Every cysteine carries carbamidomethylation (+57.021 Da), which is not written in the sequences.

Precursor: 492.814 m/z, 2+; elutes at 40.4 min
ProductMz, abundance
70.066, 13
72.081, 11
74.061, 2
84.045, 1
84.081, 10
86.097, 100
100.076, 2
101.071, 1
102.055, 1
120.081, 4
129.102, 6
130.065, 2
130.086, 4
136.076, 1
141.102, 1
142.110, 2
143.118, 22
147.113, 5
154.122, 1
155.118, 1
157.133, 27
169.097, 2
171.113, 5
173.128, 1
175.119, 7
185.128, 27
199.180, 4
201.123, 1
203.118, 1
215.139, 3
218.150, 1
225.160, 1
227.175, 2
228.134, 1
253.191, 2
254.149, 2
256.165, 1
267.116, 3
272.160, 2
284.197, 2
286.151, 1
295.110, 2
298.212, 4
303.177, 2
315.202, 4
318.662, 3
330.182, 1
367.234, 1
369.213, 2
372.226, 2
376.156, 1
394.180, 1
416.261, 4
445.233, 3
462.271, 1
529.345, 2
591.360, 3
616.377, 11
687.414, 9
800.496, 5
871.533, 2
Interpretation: LALASLLQR
Confidence: firm
Intensity explained: 61%
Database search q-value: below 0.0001
Protein's organism: Aliivibrio salmonicida
Residues the ladder does not order: none
Peaks accounted for:
- y1, 175.119
- y2, 303.177
- y3, 416.261
- y4, 529.345
- y5, 616.377
- y6, 687.414
- y7, 800.496
- y8, 871.533
- b2, 185.128
- b3, 298.212
- y2-NH3, 286.151
- a2, 157.133
- SL-CO internal, 173.128
- LL-CO internal, 199.180
- SL internal, 201.123
- LL internal, 227.175
- LAS-H2O internal, 254.149
- ALA internal, 256.165
- LAS internal, 272.160
- imm. Q-NH3, 84.045
- imm. L/I, 86.097
- imm. Q, 101.071

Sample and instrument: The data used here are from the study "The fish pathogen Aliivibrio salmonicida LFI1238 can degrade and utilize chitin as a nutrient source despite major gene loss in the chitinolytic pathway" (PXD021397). Organism: Aliivibrio salmonicida LFI1238. Sample conditions: strain: LFI1238; medium: minimal medium with 1% beta-chitin as sole carbon source; time: mid-exponential phase. Peptides were generated by digestion with trypsin. Instrument: Q Exactive (fragmentation by HCD).